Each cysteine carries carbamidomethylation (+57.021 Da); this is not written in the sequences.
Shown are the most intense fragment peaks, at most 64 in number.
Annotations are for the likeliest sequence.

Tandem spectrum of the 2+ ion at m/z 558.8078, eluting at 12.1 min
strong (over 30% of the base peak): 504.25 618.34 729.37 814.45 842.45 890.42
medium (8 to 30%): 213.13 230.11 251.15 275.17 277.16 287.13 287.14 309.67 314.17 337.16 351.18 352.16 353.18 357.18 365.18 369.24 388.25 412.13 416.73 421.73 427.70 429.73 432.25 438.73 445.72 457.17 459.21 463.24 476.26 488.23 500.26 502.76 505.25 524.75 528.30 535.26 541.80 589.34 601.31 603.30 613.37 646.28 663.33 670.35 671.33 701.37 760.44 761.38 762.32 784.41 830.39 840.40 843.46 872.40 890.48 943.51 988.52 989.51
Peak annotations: y2 (275.17); b6++ (365.18); y3 (388.25); b7++ (421.73); a4 (476.26); b4 (504.25); b5 (601.31); y5 (613.37); b6 (729.37); a7 (814.45); b7 (842.45)
Best hit: FRAEPQLQK (strong)
PTMs: none
Formula: C50H81N15O14
Calculated mass: 1115.6087 Da
Mass error: -6.9 ppm
Explained intensity: 33%
Protein: Beta-hexosaminidase subunit beta (Hexb, P20060)
Residues: 97-105
Protein's organism: Mus musculus
Observed mass: 1115.601 Da
Order not shown by the fragments: F1-E4, Q8-K9

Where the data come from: Source organism: Mus musculus. The sample: material: spleen macrophages; health: beta-thalassemia; genotype: Hbbth3/+ (heterozygous beta1/beta2 globin deletion). The peptides come from proteins digested with trypsin. Spectra were acquired on timsTOF Pro 2.